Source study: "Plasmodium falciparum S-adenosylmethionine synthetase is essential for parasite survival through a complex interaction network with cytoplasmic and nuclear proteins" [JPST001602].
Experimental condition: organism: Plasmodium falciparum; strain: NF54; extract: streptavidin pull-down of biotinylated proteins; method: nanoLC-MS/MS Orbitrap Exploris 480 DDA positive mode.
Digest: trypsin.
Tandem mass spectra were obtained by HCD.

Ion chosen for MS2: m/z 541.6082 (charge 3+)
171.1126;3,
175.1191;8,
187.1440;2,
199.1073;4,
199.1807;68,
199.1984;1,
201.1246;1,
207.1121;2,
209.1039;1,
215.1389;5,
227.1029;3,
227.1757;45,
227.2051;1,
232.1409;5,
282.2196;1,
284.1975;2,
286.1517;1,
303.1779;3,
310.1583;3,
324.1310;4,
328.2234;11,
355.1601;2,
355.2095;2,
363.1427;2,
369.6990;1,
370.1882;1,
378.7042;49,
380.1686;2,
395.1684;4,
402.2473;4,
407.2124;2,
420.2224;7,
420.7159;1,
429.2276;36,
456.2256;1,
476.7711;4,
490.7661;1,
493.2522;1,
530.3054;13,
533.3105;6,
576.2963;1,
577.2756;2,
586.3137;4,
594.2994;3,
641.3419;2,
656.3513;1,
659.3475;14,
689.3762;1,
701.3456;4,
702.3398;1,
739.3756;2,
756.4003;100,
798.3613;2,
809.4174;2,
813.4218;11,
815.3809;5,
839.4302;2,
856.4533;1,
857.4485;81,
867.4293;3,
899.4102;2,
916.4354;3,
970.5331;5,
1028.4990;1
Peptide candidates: {"QNHITITNDK[Biotin]GR": 0.40, "something else": 0.60}
Interpreted peaks:
171.1126;3 ?,
175.1191;8 y1,
187.1440;2 ?,
199.1073;4 ?,
199.1807;68 ?,
199.1984;1 ?,
201.1246;1 ?,
207.1121;2 ?,
209.1039;1 ?,
215.1389;5 ?,
227.1029;3 ?,
227.1757;45 ?,
227.2051;1 ?,
232.1409;5 y2,
282.2196;1 ?,
284.1975;2 ?,
286.1517;1 ?,
303.1779;3 ?,
310.1583;3 ?,
324.1310;4 ?,
328.2234;11 ?,
355.1601;2 ?,
355.2095;2 ?,
363.1427;2 b3-NH3,
369.6990;1 ?,
370.1882;1 ?,
378.7042;49 ?,
380.1686;2 b3,
395.1684;4 ?,
402.2473;4 ?,
407.2124;2 ?,
420.2224;7 ?,
420.7159;1 ?,
429.2276;36 ?,
456.2256;1 ?,
476.7711;4 ?,
490.7661;1 ?,
493.2522;1 b4,
530.3054;13 ?,
533.3105;6 ?,
576.2963;1 ?,
577.2756;2 b5-NH3,
586.3137;4 y3,
594.2994;3 b5,
641.3419;2 ?,
656.3513;1 ?,
659.3475;14 ?,
689.3762;1 b6-H2O,
701.3456;4 y4,
702.3398;1 ?,
739.3756;2 ?,
756.4003;100 ?,
798.3613;2 y5-NH3,
809.4174;2 ?,
813.4218;11 ?,
815.3809;5 y5,
839.4302;2 ?,
856.4533;1 ?,
857.4485;81 ?,
867.4293;3 ?,
899.4102;2 y6-NH3,
916.4354;3 y6,
970.5331;5 ?,
1028.4990;1 ?